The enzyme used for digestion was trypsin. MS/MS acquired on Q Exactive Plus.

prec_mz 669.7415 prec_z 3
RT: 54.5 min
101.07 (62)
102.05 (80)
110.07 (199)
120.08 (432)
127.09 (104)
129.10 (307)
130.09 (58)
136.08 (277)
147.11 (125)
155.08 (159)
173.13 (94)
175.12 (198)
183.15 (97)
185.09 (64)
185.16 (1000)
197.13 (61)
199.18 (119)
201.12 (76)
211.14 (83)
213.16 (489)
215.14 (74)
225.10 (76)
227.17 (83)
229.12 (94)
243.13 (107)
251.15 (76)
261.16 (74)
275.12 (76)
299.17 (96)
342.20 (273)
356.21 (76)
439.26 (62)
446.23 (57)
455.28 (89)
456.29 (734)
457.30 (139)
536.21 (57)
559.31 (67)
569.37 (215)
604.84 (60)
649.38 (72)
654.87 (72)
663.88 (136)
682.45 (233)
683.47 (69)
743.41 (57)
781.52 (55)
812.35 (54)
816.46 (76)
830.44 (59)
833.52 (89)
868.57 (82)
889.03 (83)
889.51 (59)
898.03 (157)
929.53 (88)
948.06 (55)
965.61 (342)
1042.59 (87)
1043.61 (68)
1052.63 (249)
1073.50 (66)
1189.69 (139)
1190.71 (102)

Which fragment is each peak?
y1+ +R	175.12
y4+ +PAL	456.29
y5+ +I	569.37
y6+ +L	682.45
y7+ +V	781.52
y8+ +S	868.57
y9+ +P	965.61
y10+ +S	1052.63
y11+ +H	1189.69
y12++ +H	663.88
y15++ +LLL	833.52
y16++ +E	898.03
b2+ +LV	213.16
b3+ +E	342.20
b4+ +L	455.28
b9+	1042.59
y4-NH3+	439.26
y12-H2O++	654.87
y16-H2O++	889.03
y16-NH3++	889.51
b11-H2O++	604.84
a2+	185.16
internal IP-CO	183.15
internal SP	185.09
internal LL-CO	199.18
internal VE-CO	201.12
internal IP	211.14
internal EL-CO	215.14
internal LL	227.17
internal VE	229.12
internal EL	243.13
internal LH	251.15
internal HH	275.12
internal ELL	356.21
Imm-E	102.05
Imm-H	110.07

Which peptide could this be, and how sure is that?
#1 LVELLLHHSPSVLIPALR (prob. 99%)

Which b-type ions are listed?
b2, b3, b4 and b9.

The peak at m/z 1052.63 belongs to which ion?
The m/z 1052.63 peak is y10+, meaning the last 10 residues (SPSVLIPALR), charge 1+.

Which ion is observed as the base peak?
mz=185.16; ion=a2+; description=the first 2 residues (LV), charge 1+, minus CO